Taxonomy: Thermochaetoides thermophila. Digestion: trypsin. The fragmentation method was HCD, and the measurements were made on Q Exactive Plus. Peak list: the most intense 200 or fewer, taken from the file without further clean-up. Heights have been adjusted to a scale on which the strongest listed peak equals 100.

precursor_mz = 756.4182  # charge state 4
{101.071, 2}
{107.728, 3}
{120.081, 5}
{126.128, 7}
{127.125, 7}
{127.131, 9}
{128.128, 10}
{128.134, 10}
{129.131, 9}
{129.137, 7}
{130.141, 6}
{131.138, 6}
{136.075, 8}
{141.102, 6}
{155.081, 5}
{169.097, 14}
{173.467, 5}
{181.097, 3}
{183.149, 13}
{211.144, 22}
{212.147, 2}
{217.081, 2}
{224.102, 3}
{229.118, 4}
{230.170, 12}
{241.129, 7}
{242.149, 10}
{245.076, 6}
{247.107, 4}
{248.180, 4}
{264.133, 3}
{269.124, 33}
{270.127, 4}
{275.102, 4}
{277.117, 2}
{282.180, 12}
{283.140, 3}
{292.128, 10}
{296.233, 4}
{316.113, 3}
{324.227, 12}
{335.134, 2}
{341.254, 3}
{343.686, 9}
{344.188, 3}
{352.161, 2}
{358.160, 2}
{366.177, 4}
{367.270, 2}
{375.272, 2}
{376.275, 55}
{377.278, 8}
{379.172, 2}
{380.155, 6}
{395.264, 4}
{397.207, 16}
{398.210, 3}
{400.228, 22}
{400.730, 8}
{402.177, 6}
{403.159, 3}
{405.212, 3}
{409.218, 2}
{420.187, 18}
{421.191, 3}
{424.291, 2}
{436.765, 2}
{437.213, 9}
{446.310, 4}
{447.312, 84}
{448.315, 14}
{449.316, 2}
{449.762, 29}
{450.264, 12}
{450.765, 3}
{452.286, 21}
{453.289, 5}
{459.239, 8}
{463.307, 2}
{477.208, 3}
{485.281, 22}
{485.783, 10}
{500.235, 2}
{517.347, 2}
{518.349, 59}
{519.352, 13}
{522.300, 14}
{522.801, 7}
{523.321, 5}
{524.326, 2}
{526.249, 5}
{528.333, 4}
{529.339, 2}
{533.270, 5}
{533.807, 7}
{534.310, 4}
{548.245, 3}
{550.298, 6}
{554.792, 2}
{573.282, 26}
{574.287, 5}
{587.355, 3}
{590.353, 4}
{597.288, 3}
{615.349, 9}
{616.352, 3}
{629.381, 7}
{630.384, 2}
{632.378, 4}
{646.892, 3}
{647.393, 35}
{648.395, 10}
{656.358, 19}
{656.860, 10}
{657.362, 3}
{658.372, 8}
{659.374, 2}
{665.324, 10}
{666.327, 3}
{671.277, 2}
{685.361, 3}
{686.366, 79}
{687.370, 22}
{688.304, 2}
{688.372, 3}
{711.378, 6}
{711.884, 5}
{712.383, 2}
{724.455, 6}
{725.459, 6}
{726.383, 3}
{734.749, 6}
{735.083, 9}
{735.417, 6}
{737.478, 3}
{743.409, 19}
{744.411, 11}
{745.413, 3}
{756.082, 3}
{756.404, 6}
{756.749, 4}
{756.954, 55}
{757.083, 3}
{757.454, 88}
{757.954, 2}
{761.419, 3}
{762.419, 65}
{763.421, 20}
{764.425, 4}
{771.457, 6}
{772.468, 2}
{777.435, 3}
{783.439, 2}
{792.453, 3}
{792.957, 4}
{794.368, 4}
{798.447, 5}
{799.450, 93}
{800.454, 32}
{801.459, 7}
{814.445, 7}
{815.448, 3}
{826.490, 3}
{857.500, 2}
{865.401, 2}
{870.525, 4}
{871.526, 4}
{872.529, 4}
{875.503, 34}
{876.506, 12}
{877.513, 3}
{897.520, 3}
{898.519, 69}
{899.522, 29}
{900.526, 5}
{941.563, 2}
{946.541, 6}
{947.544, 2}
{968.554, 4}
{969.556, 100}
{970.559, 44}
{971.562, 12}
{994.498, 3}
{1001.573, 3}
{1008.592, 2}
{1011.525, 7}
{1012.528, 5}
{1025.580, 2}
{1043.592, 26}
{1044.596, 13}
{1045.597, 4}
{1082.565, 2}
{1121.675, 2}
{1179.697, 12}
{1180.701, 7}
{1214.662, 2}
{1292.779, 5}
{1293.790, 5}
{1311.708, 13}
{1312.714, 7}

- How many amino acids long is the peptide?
  Residue count: 24.

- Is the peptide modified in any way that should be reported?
  Yes, report a TMT 6/10/11-plex tag on the N-terminus and a TMT 6/10/11-plex tag on K24.

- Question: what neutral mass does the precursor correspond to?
  By the relation M = (m/z − 1.00728) × 4, M is 3021.644 Da.

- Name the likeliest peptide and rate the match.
  (+229.16)-NDNLLVAPLIQYQPGNPALDEAAK(+229.16) (prob. 0.99)

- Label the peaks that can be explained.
  imm(Q) at 101.071, tag reporter at 126.128, tag reporter at 127.125, tag reporter at 127.131, tag reporter at 128.128, tag reporter at 128.134, tag reporter at 129.131, tag reporter at 129.137, tag reporter at 130.141, tag reporter at 131.138, imm(Y) at 136.075, int. AP-CO at 141.102, int. PG at 155.081, int. AP at 169.097, int. PL-CO at 183.149, int. PL at 211.144, int. PL iso1 at 212.147, int. DE-CO at 217.081, int. LD at 229.118, intact tag at 230.170, int. IQ at 242.149, int. DE at 245.076, int. QY-CO at 264.133, int. PGN at 269.124, int. PGN iso1 at 270.127, int. APL at 282.180, int. QPG at 283.140, int. QY at 292.128, int. DEA at 316.113, int. PLI at 324.227, int. LDE at 358.160, int. PGNP at 366.177, y1 at 376.275, y1 iso1 at 377.278, int. APLI at 395.264, int. PALD at 397.207, int. PALD iso1 at 398.210, int. IQY at 405.212, int. QYQ at 420.187, int. QYQ iso1 at 421.191, int. PGNPA at 437.213, y2 at 447.312, y2 iso1 at 448.315, y2 iso2 at 449.316, int. PLIQ at 452.286, int. PLIQ iso1 at 453.289, b2 at 459.239, y3 at 518.349, y3 iso1 at 519.352, y8^2 at 522.300, y8^2 iso1 at 522.801, int. PALDE at 526.249, int. IQYQ at 533.270, int. PGNPAL at 550.298, b3 at 573.282, b3 iso1 at 574.287, int. PALDEA at 597.288, int. PLIQY at 615.349, int. PLIQY iso1 at 616.352, y4-H2O at 629.381, y4-H2O iso1 at 630.384, y4 at 647.393, y4 iso1 at 648.395, y11^2 at 656.358, y11^2 iso1 at 656.860, y11^2 iso2 at 657.362, a4 at 658.372, a4 iso1 at 659.374, b4 at 686.366, b4 iso1 at 687.370, b4 iso2 at 688.372, y12-H2O^2 at 711.378, y12-H2O^2 iso1 at 711.884, y12-H2O^2 iso2 at 712.383, int. PLIQYQ at 743.409, int. PLIQYQ iso1 at 744.411, int. PLIQYQ iso2 at 745.413, y5 at 762.419, y5 iso1 at 763.421, y5 iso2 at 764.425, a5 at 771.457, b5 at 799.450, b5 iso1 at 800.454, b5 iso2 at 801.459, y6-H2O at 857.500, a6 at 870.525, a6 iso1 at 871.526, a6 iso2 at 872.529, y6 at 875.503, y6 iso1 at 876.506, y6 iso2 at 877.513, b6 at 898.519, b6 iso1 at 899.522, b6 iso2 at 900.526, a7 at 941.563, y7 at 946.541, y7 iso1 at 947.544, b7 at 969.556, b7 iso1 at 970.559, b7 iso2 at 971.562, y8-H2O at 1025.580, y8 at 1043.592, y8 iso1 at 1044.596, y8 iso2 at 1045.597, b9 at 1179.697, b9 iso1 at 1180.701, y10 at 1214.662, b10 at 1292.779, b10 iso1 at 1293.790, y11 at 1311.708, y11 iso1 at 1312.714

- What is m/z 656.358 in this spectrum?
  Peak m/z 656.358 -> y11^2: the last 11 residues (PGNPALDEAAK), charge 2+.

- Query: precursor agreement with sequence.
  Error -3.4 ppm vs. calculated m/z 756.4208.

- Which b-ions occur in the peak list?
  b2, b3, b4, b5, b6, b7, b9 and b10.